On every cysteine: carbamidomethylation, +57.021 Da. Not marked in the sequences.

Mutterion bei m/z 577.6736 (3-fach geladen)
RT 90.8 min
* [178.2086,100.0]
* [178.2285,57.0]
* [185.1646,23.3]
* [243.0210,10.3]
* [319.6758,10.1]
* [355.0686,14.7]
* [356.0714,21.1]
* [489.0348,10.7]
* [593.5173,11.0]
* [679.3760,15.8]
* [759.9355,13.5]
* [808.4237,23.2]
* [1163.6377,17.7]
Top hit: VLLK(gg)EILEQGLFSK
Est. probability: 90%
Bond coverage: 4 of 13
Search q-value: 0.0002
Organism: Homo sapiens
Stretches of unproven order: V1-L2, L3-K4, E5-L7, Q9-K14
Matched peaks: 185.1646 is a2+ | 679.3760 is y6+ | 759.9355 is y12++ | 808.4237 is y7+ | 1163.6377 is y10+

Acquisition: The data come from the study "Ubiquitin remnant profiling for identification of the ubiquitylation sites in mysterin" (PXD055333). Species: Homo sapiens. Experimental condition: strain: HEK293T; material: cells; genotype: mysterin wild type overexpression; extract: K-ε-GG ubiquitin remnant peptide enrichment. The digesting enzyme was trypsin. The spectra come from Orbitrap Fusion Lumos, and fragmentation was by HCD.